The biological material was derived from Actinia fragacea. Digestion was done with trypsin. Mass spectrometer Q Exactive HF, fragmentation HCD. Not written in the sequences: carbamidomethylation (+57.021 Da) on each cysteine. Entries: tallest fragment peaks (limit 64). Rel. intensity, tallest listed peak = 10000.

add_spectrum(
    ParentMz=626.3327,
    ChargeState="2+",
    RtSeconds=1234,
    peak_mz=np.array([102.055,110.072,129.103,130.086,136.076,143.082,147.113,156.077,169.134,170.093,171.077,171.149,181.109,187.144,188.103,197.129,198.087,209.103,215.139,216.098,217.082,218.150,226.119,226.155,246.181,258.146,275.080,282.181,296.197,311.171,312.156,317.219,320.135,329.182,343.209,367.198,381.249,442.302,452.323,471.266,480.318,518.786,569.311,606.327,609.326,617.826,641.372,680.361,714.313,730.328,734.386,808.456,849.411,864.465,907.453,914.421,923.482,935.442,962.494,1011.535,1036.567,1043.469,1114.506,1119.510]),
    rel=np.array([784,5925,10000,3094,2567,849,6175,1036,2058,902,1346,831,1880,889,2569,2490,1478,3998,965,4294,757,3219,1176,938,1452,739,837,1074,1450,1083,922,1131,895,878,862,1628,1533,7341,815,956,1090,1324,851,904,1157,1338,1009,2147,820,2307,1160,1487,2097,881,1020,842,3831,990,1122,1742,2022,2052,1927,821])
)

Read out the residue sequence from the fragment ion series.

For precursor m/z 626.3327 and charge 2+: neutral mass 1250.651 Da.

y-ion ladder, read starting at the C-terminus, from H2O plus a proton (19.018):
y1 147.113: +128.095 = K
y2 218.150: +71.037 = A
y3 317.219: +99.069 = V
y5 609.326: +292.107 = possibly E + Y
y6 680.361: +71.035 = A
y7 808.456: +128.095 = K
y8 923.482: +115.026 = D
y9 1036.567: +113.085 = L/I
Intact peptide (MH+) less the final y ion: 215.09 = possibly N + T, or Q + S

b ladder, starting at 1.007 for a proton, read from the N-terminus:
b2 216.098: +215.091 = possibly N + T, or Q + S
b3 329.182: +113.084 = L/I
b(n) 935.442: +606.260 = residues not identified by this step
Last b ion to MH+ minus water: 298.21 = residues not identified by this step

What the steps support is <215.091>LDKA<292.107>VAK; they leave the rest open. L stands for leucine or isoleucine, which have the same mass.

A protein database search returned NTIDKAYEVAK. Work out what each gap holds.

Gap 215.091 -> NT (215.091)
Gap 292.107 -> YE (292.106)
Whole peptide: calculated 1250.651 Da, measured 1250.651.

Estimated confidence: 99%
Peaks accounted for: 102.06 (Imm-E); 129.10 (y(1)-H2O); 130.09 (y(1)-NH3); 136.08 (Imm-Y); 147.11 (y(1)); 188.10 (a(2)); 198.09 (b(2)-H2O); 216.10 (b(2)); 218.15 (y(2)); 311.17 (b(3)-H2O); 312.16 (b(3)-NH3); 317.22 (y(3)); 329.18 (b(3)); 518.79 (y(9)^2+); 569.31 (y(10)^2+); 609.33 (y(5)); 680.36 (y(6)); 808.46 (y(7)); 907.45 (a(8)); 923.48 (y(8)); 935.44 (b(8)); 1036.57 (y(9))